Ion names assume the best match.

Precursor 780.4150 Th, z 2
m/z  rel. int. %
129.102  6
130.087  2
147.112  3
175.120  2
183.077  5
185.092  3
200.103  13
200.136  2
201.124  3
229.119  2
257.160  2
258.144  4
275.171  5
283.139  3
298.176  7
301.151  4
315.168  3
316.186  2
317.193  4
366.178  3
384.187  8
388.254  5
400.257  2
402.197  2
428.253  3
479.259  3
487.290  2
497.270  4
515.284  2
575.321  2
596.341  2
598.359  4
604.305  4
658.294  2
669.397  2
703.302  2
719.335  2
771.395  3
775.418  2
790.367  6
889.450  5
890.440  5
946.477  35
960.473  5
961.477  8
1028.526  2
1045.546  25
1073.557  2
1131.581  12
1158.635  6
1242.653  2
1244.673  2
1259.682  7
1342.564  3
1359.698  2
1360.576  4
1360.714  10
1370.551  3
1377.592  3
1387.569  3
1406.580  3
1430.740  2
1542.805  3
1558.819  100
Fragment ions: y8 946.477; y9 1045.546; b2 200.103; y12 1360.714; b4-H2O 384.187; internal TTL-H2O 298.176; y11 1259.682; y1-H2O 129.102; y10 1158.635; y7 889.450; y2 275.171; b2-NH3 183.077; y3 388.254; b3 301.151; b5-H2O 497.270; y5-NH3 598.359; y2-NH3 258.144; y1 147.112; b3-H2O 283.139; b5 515.284; y2-H2O 257.160; y6 775.418; b4 402.197; y11-NH3 1242.653; y1-NH3 130.087; b6-H2O 596.341; y9-NH3 1028.526; internal TTL 316.186; a5 487.290
Interpretation: AQTTLVGNC[Carbamidomethyl]NLIQK - secure, 99%
PTMs: carbamidomethylation on C9
Chemical formula: C65H114N20O22S
Theoretical neutral mass: 1558.8137 Da
Mass error: +1.1 ppm
Explained intensity: 46%
Precursor neutral mass: 1558.815 Da
Residues whose order the peaks leave open: A1-Q2, C9-L11

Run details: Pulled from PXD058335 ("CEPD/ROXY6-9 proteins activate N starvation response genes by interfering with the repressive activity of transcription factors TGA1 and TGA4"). Organism(s): Arabidopsis thaliana. The enzyme used for digestion was trypsin. For these measurements the instrument was Q Exactive HF. Peaks come from MaxQuant's processed lists, in which most multiply charged fragments are given as 1+.